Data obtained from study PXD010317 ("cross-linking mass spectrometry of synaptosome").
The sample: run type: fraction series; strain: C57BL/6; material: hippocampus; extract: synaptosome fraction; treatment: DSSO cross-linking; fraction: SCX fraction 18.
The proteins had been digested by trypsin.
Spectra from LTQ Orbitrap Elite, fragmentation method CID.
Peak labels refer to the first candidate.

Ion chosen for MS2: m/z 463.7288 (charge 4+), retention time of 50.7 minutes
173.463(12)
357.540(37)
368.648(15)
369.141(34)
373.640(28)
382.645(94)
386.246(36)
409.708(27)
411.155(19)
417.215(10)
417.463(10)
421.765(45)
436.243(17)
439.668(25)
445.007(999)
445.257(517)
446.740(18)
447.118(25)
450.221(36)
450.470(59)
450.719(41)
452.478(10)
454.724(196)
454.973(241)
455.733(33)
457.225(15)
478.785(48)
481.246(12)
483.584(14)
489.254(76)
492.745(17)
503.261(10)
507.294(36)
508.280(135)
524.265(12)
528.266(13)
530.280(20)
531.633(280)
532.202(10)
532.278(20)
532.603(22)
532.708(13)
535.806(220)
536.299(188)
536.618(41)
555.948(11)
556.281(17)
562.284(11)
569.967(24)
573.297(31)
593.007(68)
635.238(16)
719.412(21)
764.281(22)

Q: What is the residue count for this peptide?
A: 17 amino acid residues.

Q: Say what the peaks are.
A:
357.54,y10^3
369.14,b4-H2O
382.65,b7-H2O^2
386.25,y6^2
411.16,b8-H2O^2
417.22,y15^4
417.46,y15^4 isotope
421.77,y7^2
439.67,b9-H2O^2
478.79,y8^2
489.25,y13^3
507.29,y9^2
532.20,b11-H2O^2
532.71,b11-H2O^2 isotope
535.81,y10^2
555.95,y15^3
556.28,y15^3 isotope
635.24,b6-H2O
764.28,b7-H2O

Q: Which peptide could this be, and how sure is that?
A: EGAEHEEGGNAILVRDR
Confidence: 99%